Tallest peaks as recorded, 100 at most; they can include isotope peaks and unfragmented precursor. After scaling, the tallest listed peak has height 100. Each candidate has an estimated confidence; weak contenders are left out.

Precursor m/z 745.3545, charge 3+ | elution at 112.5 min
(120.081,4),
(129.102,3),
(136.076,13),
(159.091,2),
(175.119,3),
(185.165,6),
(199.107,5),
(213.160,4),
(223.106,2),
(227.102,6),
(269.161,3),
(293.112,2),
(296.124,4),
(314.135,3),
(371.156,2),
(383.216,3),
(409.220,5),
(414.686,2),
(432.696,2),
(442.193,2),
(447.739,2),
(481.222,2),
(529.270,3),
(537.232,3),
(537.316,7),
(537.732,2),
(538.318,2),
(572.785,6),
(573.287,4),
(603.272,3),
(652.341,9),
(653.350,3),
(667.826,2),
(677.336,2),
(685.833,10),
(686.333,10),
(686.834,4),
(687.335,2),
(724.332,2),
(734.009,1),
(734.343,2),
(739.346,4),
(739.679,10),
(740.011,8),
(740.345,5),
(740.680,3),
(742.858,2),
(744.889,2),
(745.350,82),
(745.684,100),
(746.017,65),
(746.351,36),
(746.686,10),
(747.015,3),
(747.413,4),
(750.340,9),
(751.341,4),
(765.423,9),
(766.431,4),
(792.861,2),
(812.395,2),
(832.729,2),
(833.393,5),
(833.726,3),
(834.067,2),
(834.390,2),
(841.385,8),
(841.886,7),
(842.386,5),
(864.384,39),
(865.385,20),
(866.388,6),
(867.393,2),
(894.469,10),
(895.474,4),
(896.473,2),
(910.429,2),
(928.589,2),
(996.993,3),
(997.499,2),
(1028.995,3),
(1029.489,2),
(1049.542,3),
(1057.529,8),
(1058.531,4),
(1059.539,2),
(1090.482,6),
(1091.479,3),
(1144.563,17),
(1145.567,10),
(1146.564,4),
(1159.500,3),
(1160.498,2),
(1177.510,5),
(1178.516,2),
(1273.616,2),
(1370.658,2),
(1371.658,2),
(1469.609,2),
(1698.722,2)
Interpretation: [Acetyl]-STRESFNPESYELDKSFR (0.99)
Modifications: acetylation on the N-terminus; Chemical formula: C97H144N26O35; Theoretical neutral mass: 2233.0287 Da; Precursor mass error: +5.8 ppm; Bond coverage: 12 of 17; From protein: Selenide, water dikinase 1 (SEPHS1, P49903); Organism: Homo sapiens; Measured neutral mass: 2233.042 Da; Order not fixed by the main ion series: S1-S5, S16-F17
Labelled peaks:
ion	m/z
y_1	175.119
y_3	409.220
y_4	537.316
y_4²⁺	269.161
y_5	652.341
y_6	765.423
y_6²⁺	383.216
y_7	894.469
y_7²⁺	447.739
y_8	1057.529
y_8²⁺	529.270
y_9	1144.563
y_9²⁺	572.785
y_10	1273.616
y_11	1370.658
y_11²⁺	685.833
y_12²⁺	742.858
b_5	603.272
b_6	750.340
b_7	864.384
b_7²⁺	432.696
b_8²⁺	481.222
b_9	1090.482
b_10	1177.510
b_12	1469.609
y_6-H2O	747.413
b_9-NH3²⁺	537.232
b_10-H2O	1159.500
precursor-H2O³⁺	739.346
precursor-NH3³⁺	739.679
precursor³⁺	745.350
internal PE-CO	199.107
internal PE	227.102
internal YE	293.112
internal PES-H2O	296.124
internal PES	314.135
Imm-F	120.081
Imm-Y	136.076
b_9-NH3²⁺ 13C	537.732
y_4 13C	538.318
y_9²⁺ 13C	573.287
y_5 13C	653.350
y_11²⁺ 13C	686.333
y_11²⁺ 13C2	686.834
y_11²⁺ 13C3	687.335
precursor-NH3³⁺ 13C	740.011
precursor-NH3³⁺ 13C2	740.345
precursor-NH3³⁺ 13C3	740.680
precursor³⁺ 13C	745.684
precursor³⁺ 13C2	746.017
precursor³⁺ 13C3	746.351
b_6 13C	751.341
y_6 13C	766.431
b_7 13C	865.385
b_7 13C2	866.388
b_7 13C3	867.393
y_7 13C	895.474
y_7 13C2	896.473
y_8 13C	1058.531
y_8 13C2	1059.539
b_9 13C	1091.479
y_9 13C	1145.567
y_9 13C2	1146.564
b_10-H2O 13C	1160.498
b_10 13C	1178.516
y_11 13C	1371.658

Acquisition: The biological material was derived from Homo sapiens. The digestion used trypsin. Fragmentation mode: HCD.